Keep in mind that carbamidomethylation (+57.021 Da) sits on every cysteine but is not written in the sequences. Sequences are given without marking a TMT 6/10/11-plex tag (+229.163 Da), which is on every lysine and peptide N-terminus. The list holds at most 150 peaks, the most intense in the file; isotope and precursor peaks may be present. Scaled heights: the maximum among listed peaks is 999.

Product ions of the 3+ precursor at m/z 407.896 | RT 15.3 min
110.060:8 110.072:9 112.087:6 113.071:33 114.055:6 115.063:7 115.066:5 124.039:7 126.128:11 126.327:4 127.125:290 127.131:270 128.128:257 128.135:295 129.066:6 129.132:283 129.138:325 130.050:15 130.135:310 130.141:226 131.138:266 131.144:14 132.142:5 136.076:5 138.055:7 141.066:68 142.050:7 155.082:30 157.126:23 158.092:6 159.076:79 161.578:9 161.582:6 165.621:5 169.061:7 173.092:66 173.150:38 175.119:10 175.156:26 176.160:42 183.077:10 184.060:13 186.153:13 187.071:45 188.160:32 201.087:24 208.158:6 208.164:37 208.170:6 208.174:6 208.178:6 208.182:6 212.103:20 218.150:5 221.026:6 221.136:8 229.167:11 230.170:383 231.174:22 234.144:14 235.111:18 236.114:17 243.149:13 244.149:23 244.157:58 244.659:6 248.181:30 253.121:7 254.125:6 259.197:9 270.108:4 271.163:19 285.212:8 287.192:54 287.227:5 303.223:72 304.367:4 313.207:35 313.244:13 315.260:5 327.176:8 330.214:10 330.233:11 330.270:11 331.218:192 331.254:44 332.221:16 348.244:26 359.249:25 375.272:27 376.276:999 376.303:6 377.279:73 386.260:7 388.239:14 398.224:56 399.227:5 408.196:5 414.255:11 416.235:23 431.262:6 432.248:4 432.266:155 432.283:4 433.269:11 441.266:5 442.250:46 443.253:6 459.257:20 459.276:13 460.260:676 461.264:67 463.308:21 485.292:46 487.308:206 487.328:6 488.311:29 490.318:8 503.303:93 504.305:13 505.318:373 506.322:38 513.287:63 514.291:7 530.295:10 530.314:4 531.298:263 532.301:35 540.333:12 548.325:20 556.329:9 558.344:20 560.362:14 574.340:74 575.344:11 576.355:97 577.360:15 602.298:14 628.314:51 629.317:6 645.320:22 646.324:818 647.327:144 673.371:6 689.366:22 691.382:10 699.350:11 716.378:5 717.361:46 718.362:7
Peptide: TEADAEK
Assignment confidence: secure, 99%
Alternatives: nothing close
PTMs: only the fixed ones
Molecular formula: C46[13C]8H90N10[15N]2O19
Monoisotopic mass: 1220.6654 Da
Cleavages seen: 6 of 6
Protein's organism: Homo sapiens
Measured neutral mass: 1220.666 Da
Ions assigned: y1+ at 376.276, b4+ at 646.324, b2+ at 460.260, tag ion at 230.170, y2+ at 505.318, reporter ion at 129.138, reporter ion at 130.135, reporter ion at 128.135, reporter ion at 127.125, reporter ion at 129.132, reporter ion at 127.131, reporter ion at 131.138, b3+ at 531.298, reporter ion at 128.128, reporter ion at 130.141, y2-H2O+ at 487.308, b1+ at 331.218, a2+ at 432.266, b4+ 13C at 647.327, y3+ at 576.355, a3+ at 503.303, AD-CO internal at 159.076, y1+ 13C at 377.279, a1+ at 303.223, b2+ 13C at 461.264, EA-CO internal at 173.092, b3-H2O+ at 513.287, y2-H2O++ at 244.157, b4-H2O+ at 628.314, b5+ at 717.361, b2-H2O+ at 442.250, AD internal at 187.071, y2+ 13C at 506.322, b3+ 13C at 532.301, y2-H2O+ 13C at 488.311, y1-NH3+ at 359.249, EA internal at 201.087, tag ion 13C at 231.174, a5+ at 689.366, y3-H2O+ at 558.344, b1+ 13C at 332.221, y3+ 13C at 577.360, reporter ion at 131.144, a3+ 13C at 504.305, a2+ 13C at 433.269, reporter ion at 126.128, b5-H2O+ at 699.350, EA-H2O internal at 183.077, y4+ at 691.382, b3-H2O+ 13C at 514.291, b5+ 13C at 718.362, b2-H2O+ 13C at 443.253, y2-H2O++ 13C at 244.659, b4-H2O+ 13C at 629.317, y4-H2O+ at 673.371, reporter ion 13C at 132.142

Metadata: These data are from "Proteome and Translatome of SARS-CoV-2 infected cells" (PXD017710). Organism: Homo sapiens. Conditions of this sample: run type: fraction series; material: cells; fraction: 1. Enzyme: trypsin. Run on Q Exactive HF, fragmented with HCD.